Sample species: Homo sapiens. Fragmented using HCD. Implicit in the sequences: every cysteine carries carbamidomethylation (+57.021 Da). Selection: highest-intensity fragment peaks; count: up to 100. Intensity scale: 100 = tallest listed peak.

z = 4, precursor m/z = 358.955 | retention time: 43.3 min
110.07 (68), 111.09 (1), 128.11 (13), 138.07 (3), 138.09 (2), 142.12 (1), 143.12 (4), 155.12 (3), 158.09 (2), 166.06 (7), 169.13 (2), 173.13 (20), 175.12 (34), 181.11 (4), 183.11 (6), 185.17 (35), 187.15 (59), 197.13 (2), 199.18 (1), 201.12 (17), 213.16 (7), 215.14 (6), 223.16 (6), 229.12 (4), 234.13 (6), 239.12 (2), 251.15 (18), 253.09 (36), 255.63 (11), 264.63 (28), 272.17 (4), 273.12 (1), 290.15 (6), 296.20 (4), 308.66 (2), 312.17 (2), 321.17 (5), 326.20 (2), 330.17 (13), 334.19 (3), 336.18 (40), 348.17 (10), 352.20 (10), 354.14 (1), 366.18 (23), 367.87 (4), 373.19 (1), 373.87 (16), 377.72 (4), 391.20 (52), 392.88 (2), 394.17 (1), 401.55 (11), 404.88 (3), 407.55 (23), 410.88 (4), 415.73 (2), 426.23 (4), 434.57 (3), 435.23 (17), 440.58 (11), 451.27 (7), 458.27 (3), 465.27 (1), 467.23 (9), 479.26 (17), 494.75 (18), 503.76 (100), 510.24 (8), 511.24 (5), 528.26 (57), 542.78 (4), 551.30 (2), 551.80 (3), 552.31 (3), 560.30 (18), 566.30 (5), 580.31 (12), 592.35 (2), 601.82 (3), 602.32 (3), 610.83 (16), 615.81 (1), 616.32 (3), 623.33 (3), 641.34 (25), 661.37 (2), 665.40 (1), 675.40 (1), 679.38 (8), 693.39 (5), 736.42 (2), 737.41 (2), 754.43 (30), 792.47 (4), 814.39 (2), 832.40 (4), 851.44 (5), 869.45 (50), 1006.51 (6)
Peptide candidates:
1. IVTLHDLIHTDR	99%
Backbone bonds with an ion: 11 of 11; Neutral mass: 1431.791 Da; Residues whose order the peaks leave open: none
Interpreted peaks: imm(H) = 110.07 | y1-17 = 158.09 | int. VT-28 = 173.13 | y1 = 175.12 | int. VT-18 = 183.11 | a2 = 185.17 | int. TL-28 = 187.15 | int. TL-18 = 197.13 | int. VT = 201.12 | b2 = 213.16 | int. TL = 215.14 | int. LH-28 = 223.16 | int. DL = 229.12 | int. HT = 239.12 | int. LH = 251.15 | int. HD = 253.09 | y4-18^2+ = 255.63 | y4^2+ = 264.63 | y2-17 = 273.12 | y2 = 290.15 | b3-18 = 296.20 | y5-18^2+ = 312.17 | y5^2+ = 321.17 | int. TLH-18 = 334.19 | y8^3+ = 336.18 | int. TLH = 352.20 | int. HTD = 354.14 | int. LHD = 366.18 | y3-18 = 373.19 | y9^3+ = 373.87 | y6^2+ = 377.72 | y3 = 391.20 | y10^3+ = 407.55 | y7-18^2+ = 426.23 | y7^2+ = 435.23 | y11^3+ = 440.58 | int. VTLH = 451.27 | int. TLHD = 467.23 | int. LHDL = 479.26 | y8-18^2+ = 494.75 | y8^2+ = 503.76 | y4-18 = 510.24 | y4 = 528.26 | y9-18^2+ = 551.30 | y9-18^2+ M+1 = 551.80 | y9^2+ = 560.30 | y10-18^2+ = 601.82 | y10-18^2+ M+1 = 602.32 | y10^2+ = 610.83 | y5-18 = 623.33 | y5 = 641.34 | b6-18 = 661.37 | b6 = 679.38 | y6-18 = 736.42 | y6 = 754.43 | b7 = 792.47 | y7-18 = 851.44 | y7 = 869.45 | y8 = 1006.51